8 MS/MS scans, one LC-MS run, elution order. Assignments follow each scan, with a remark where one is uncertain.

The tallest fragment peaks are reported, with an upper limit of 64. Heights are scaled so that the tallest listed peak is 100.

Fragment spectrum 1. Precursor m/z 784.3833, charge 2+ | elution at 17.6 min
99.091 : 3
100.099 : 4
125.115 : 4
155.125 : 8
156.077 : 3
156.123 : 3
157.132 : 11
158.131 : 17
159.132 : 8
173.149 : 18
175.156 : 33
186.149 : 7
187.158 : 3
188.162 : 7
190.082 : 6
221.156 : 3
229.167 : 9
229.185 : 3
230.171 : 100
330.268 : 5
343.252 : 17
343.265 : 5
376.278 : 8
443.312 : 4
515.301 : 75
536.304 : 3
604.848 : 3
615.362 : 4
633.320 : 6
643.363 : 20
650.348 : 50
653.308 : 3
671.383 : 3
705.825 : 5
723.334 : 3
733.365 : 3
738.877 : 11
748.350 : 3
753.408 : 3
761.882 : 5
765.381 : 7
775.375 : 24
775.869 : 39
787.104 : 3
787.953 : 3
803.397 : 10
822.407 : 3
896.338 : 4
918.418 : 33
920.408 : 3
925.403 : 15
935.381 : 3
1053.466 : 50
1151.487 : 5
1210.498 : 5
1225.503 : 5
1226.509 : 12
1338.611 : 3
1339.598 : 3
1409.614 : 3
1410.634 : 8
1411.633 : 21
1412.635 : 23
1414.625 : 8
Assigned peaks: {"376.278": "y(1)", "536.304": "y(2)", "650.348": "y(3)", "765.381": "y(4)", "925.403": "y(5)", "1053.466": "y(6)", "1225.503": "y(8)", "343.252": "b(1)", "515.301": "b(3)", "643.363": "b(4)", "803.397": "b(5)", "918.418": "b(6)", "633.320": "y(3)-NH3", "748.350": "y(4)-NH3", "1151.487": "y(7)-NH3", "615.362": "a(4)", "775.375": "precursor-H2O++", "775.869": "precursor-NH3++", "230.171": "tag ion"}
First choice: (tmt)-LGDQC(cam)DNC(cam)K(tmt)
Match confidence: 99%
Not ruled out: -
Modifications: a TMT 6/10/11-plex tag on the N-terminus, carbamidomethylation on C5, carbamidomethylation on C8 and a TMT 6/10/11-plex tag on K9; Molecular formula: C57[13C]8H108N16[15N]2O22S2; Precursor mass error: -1.0 ppm; Explained intensity: 60%; Backbone bonds with an ion: 7 of 8

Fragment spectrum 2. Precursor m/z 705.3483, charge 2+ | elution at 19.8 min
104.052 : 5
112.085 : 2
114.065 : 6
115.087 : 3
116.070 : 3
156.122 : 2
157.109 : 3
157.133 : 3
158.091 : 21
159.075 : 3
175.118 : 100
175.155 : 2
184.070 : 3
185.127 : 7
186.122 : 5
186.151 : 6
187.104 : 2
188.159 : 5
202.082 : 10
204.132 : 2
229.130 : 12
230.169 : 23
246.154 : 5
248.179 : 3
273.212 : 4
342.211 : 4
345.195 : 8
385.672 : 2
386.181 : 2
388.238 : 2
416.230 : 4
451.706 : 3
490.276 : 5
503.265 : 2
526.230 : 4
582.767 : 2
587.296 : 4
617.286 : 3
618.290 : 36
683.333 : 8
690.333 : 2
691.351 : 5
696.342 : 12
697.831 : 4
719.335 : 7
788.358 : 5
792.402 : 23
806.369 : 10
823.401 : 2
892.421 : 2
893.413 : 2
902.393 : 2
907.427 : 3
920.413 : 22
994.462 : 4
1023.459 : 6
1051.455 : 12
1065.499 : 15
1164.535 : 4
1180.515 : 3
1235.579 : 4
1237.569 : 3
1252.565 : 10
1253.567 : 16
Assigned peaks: {"175.118": "y(1)", "246.154": "y(2)", "490.276": "y(4)", "691.351": "y(6)", "792.402": "y(7)", "907.427": "y(8)", "994.462": "y(9)", "1065.499": "y(10)", "345.195": "b(1)", "416.230": "b(2)", "503.265": "b(3)", "618.290": "b(4)", "719.335": "b(5)", "806.369": "b(6)", "920.413": "b(7)", "1051.455": "b(8)", "1164.535": "b(9)", "1235.579": "b(10)", "157.109": "y(1)-H2O", "158.091": "y(1)-NH3", "229.130": "y(2)-NH3", "342.211": "y(3)-NH3", "587.296": "y(5)-NH3", "788.358": "b(6)-H2O", "902.393": "b(7)-H2O", "388.238": "a(2)", "892.421": "a(7)", "1023.459": "a(8)", "696.342": "precursor-H2O++", "157.133": "internal LA-CO", "159.075": "internal AS", "184.070": "internal SN-H2O", "185.127": "internal LA", "202.082": "internal SN", "104.052": "immonium M", "230.169": "tag ion"}
First choice: (tmt)-DASDTSNMLAR
Match confidence: 99%
Not ruled out: -
Modifications: a TMT 6/10/11-plex tag on the N-terminus; Molecular formula: C53[13C]4H97N16[15N]O22S; Precursor mass error: +0.1 ppm; Explained intensity: 78%; Backbone bonds with an ion: 10 of 10

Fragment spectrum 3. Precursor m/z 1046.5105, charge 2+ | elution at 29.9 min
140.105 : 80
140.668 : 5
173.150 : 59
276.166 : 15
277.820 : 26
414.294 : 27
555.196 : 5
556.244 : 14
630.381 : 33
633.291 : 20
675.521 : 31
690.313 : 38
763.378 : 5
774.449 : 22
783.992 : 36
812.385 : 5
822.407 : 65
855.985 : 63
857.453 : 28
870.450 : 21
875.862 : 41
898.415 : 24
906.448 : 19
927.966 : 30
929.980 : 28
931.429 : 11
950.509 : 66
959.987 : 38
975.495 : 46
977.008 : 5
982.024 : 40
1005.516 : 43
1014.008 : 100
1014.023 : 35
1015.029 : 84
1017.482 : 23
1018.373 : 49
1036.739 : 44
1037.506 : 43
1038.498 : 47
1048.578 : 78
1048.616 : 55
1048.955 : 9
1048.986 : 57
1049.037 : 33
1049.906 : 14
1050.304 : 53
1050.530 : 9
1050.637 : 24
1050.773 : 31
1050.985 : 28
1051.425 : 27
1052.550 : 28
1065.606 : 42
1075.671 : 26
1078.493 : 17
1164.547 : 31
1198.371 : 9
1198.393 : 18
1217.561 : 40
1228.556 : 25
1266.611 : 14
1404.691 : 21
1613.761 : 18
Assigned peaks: {"276.166": "y(2)", "633.291": "y(6)", "690.313": "y(7)", "414.294": "b(2)", "857.453": "b(6)", "1217.561": "y(13)-NH3", "1014.023": "precursor-CH4SO++", "1037.506": "precursor-NH3++"}
First choice: (tmt)-LADVNDAM(ox)GGVIGGNADTR picked at isotope +1
Match confidence: 45%
Not ruled out: anything else 55%

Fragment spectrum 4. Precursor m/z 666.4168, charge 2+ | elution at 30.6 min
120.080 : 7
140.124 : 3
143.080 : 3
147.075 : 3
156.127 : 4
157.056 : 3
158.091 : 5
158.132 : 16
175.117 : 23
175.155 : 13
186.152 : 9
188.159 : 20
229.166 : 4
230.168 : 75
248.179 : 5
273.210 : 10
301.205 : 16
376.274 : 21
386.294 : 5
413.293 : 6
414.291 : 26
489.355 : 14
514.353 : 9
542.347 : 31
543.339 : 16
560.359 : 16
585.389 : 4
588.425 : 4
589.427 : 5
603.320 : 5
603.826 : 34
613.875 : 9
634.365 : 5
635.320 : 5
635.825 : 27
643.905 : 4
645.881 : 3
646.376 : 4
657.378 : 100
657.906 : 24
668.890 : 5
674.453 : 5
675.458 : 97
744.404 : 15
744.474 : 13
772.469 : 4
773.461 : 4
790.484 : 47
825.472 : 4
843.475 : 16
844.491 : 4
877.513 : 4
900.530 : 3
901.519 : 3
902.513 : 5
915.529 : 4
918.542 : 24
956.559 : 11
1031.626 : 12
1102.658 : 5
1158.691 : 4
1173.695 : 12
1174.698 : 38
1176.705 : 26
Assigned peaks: {"376.274": "y(1)", "489.355": "y(2)", "588.425": "y(3)", "675.458": "y(4)", "790.484": "y(5)", "918.542": "y(6)", "1031.626": "y(7)", "301.205": "b(1)", "414.291": "b(2)", "542.347": "b(3)", "657.378": "b(4)", "744.404": "b(5)", "843.475": "b(6)", "956.559": "b(7)", "772.469": "y(5)-H2O", "773.461": "y(5)-NH3", "900.530": "y(6)-H2O", "901.519": "y(6)-NH3", "273.210": "a(1)", "386.294": "a(2)", "514.353": "a(3)", "657.906": "precursor-NH3++", "230.168": "tag ion"}
First choice: (tmt)-ALQN(deam)SVLK(tmt)
Match confidence: 99%
Not ruled out: -
Modifications: a TMT 6/10/11-plex tag on the N-terminus, deamidation on N4 and a TMT 6/10/11-plex tag on K8; Molecular formula: C54[13C]8H108N12[15N]2O17; Precursor mass error: -2.7 ppm; Explained intensity: 59%; Backbone bonds with an ion: 7 of 7

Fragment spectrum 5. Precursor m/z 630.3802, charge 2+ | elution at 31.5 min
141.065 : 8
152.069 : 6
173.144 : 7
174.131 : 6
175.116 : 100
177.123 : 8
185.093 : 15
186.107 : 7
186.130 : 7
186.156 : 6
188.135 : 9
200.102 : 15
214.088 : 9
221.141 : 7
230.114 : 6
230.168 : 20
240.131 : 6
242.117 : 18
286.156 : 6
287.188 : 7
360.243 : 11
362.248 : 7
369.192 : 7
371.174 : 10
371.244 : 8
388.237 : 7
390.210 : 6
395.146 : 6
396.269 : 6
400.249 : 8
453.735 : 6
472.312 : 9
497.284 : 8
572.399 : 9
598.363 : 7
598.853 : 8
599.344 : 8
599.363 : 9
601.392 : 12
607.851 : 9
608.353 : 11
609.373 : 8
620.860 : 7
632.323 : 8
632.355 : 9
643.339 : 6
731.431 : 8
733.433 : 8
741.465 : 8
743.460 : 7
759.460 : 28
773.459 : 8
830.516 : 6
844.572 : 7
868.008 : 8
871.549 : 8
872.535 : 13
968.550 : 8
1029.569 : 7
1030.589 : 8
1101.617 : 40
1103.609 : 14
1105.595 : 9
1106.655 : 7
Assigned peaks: none made
First choice: no peptide assigned

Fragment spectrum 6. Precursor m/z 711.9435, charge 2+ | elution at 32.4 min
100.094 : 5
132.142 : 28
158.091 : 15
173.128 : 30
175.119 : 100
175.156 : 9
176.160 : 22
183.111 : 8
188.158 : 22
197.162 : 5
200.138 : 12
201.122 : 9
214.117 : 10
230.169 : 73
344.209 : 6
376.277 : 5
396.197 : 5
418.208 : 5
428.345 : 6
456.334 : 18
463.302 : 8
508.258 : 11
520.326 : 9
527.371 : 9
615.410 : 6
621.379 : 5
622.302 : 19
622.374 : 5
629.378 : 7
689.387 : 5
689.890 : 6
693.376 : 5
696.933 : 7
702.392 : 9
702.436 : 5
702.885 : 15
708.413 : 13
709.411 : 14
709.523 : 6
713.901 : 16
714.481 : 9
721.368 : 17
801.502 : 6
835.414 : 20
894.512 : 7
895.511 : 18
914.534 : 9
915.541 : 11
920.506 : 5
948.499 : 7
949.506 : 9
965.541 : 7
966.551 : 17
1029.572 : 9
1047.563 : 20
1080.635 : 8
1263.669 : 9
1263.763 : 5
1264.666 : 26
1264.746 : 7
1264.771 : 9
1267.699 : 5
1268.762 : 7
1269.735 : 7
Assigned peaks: {"376.277": "y(1)", "463.302": "y(2)", "520.326": "y(3)", "621.379": "y(4)", "708.413": "y(5)", "894.512": "y(7)", "965.541": "y(8)", "456.334": "b(2)", "527.371": "b(3)", "948.499": "y(8)-NH3", "428.345": "a(2)", "702.436": "precursor-NH3++", "230.169": "tag ion", "709.411": "y(5) isotope", "895.511": "y(7) isotope", "949.506": "y(8)-NH3 isotope", "966.551": "y(8) isotope"}
First choice: (tmt)-LIASVSTGSK(tmt) picked at isotope +2
Match confidence: 90%
Not ruled out: -
Modifications: a TMT 6/10/11-plex tag on the N-terminus and a TMT 6/10/11-plex tag on K10; Molecular formula: C57[13C]8H115N13[15N]2O19; Explained intensity: 28%; Backbone bonds with an ion: 7 of 9

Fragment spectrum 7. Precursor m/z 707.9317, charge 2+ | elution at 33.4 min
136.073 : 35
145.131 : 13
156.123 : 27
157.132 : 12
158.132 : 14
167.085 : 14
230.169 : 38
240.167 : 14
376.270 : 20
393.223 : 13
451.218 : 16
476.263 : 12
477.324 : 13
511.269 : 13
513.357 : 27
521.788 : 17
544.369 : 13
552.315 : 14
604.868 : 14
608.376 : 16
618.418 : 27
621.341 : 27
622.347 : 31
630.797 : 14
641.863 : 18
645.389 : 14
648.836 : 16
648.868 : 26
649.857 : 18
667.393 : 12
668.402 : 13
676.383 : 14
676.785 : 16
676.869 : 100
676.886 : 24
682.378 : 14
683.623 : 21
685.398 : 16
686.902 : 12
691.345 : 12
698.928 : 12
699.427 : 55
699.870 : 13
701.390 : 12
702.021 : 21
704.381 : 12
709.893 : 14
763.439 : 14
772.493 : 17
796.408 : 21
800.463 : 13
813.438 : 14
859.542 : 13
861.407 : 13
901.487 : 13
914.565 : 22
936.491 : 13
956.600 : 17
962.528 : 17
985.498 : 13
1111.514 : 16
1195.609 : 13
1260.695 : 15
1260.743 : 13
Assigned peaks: none made
First choice: unassigned

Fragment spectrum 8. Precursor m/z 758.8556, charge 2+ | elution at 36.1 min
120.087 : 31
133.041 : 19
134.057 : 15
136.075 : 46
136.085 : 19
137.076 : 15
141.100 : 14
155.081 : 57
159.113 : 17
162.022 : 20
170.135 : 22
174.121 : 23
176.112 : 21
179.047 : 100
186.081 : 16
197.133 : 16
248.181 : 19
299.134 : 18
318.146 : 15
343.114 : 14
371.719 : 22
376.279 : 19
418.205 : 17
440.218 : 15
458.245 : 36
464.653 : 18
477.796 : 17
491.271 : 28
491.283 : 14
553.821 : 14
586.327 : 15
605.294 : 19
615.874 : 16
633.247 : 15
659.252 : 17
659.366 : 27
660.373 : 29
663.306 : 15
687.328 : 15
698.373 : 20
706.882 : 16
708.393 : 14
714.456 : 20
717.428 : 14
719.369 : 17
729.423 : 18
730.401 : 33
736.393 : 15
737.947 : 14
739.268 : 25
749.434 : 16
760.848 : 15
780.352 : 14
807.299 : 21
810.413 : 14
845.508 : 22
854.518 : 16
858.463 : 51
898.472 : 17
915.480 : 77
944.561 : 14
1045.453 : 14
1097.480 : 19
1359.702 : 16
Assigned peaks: {"179.047": "y(1)", "659.252": "y(5)", "491.283": "b(3)", "659.366": "b(5)", "730.401": "b(6)", "858.463": "b(7)", "915.480": "b(8)", "898.472": "b(8)-NH3", "133.041": "immonium C(cam)", "136.075": "immonium Y"}
First choice: (tmt)-GGFPAAQGPYYC(cam)
Match confidence: 99%
Not ruled out: -
Modifications: a TMT 6/10/11-plex tag on the N-terminus and carbamidomethylation on C12; Molecular formula: C67[13C]4H98N15[15N]O19S; Precursor mass error: -3.5 ppm; Explained intensity: 28%; Backbone bonds with an ion: 6 of 11

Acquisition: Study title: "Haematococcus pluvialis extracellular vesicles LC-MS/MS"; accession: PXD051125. Sample conditions: organism: Haematococcus pluvialis; material: extracellular vesicles from culture medium; treatment: high light (350 µmol/m2/s) and sodium acetate (45 mM) stress; extract: exosome protein extraction kit, tryptic peptides; method: TMT labelling, HPLC fractionation, LC-MS/MS. The protease used was trypsin.